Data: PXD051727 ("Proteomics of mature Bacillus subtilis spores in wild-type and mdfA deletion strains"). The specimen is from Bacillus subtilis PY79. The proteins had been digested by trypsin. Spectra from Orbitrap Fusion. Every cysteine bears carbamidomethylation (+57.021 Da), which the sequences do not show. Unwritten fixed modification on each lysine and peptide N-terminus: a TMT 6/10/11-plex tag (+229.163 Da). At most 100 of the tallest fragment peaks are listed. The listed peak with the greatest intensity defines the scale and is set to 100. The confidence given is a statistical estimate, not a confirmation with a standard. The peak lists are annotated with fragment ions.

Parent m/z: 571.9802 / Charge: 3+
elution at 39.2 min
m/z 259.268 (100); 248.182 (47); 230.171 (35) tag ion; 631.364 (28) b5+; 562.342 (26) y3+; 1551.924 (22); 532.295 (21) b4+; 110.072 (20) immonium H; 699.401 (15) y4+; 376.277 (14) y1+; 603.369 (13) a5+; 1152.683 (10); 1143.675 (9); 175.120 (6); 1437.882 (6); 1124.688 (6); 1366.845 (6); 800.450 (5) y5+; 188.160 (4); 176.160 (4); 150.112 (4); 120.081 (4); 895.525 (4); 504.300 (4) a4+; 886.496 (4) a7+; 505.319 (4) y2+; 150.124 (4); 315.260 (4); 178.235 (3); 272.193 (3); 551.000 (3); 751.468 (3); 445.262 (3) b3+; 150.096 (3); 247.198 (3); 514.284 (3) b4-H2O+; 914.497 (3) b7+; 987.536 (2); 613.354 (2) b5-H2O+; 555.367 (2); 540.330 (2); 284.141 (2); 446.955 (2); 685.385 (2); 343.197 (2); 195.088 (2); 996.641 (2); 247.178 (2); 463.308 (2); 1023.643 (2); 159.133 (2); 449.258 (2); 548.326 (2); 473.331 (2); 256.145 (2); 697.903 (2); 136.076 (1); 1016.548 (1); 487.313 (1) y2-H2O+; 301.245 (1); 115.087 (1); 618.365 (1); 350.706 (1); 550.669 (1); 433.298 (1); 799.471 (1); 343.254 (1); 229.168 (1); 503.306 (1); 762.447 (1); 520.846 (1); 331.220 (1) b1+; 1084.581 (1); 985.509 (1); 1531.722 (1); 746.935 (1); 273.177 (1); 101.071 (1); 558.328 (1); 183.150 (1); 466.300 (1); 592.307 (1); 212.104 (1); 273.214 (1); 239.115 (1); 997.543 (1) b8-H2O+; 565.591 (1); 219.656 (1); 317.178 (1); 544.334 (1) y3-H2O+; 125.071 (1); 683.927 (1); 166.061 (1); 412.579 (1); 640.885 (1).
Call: TGGSVPWTHGEK
Match probability: 99%
Elemental formula: C71[13C]8H122N18[15N]2O22
Calculated mass: 1712.9252 Da
Backbone bonds with an ion: 9 of 11
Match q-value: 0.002
Protein: Uncharacterized peptidase YuxL (yuxL, P39839)
Protein's organism: Bacillus subtilis
Measured neutral mass: 1712.919 Da
Residues whose order the peaks leave open: P6-W7